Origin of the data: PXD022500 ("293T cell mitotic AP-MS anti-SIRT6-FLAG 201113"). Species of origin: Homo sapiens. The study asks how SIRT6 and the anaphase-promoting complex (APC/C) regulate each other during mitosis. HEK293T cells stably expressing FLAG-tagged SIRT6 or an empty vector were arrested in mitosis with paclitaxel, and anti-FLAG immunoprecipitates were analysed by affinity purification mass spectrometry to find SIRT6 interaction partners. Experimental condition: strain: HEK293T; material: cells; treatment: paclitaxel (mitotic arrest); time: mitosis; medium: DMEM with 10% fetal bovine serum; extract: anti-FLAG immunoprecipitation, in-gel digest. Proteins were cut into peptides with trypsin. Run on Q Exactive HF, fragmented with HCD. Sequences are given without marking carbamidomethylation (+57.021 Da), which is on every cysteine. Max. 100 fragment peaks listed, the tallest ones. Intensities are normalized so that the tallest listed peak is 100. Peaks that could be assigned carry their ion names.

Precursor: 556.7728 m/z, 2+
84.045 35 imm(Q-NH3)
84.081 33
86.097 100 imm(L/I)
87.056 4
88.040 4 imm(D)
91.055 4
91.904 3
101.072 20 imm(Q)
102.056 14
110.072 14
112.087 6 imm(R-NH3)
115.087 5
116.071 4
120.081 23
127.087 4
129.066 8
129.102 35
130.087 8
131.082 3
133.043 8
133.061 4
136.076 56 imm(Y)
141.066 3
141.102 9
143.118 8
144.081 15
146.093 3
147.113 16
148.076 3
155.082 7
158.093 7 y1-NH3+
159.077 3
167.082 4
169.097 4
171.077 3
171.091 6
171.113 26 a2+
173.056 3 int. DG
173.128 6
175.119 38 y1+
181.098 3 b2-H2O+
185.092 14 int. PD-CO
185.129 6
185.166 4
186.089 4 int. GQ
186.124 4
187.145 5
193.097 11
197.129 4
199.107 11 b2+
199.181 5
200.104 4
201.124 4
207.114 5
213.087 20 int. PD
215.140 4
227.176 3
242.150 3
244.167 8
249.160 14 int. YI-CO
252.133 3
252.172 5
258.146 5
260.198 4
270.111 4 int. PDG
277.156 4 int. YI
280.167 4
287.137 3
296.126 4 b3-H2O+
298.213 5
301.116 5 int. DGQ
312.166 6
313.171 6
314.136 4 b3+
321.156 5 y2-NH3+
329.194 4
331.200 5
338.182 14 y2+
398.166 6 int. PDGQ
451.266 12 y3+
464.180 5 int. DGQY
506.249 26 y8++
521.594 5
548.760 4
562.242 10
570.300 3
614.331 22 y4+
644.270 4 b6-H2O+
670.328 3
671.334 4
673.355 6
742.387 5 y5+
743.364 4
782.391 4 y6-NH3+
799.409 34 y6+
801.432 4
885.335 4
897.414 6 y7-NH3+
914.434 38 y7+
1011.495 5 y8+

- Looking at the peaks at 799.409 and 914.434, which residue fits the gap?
  The distance between the peaks is 115.025, which fits the residue mass of aspartate (D), 115.027.

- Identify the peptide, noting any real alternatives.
  TPDGQYIYR
Assignment confidence: 99%

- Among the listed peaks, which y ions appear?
  y1, y2, y3, y4, y5, y6, y7 and y8.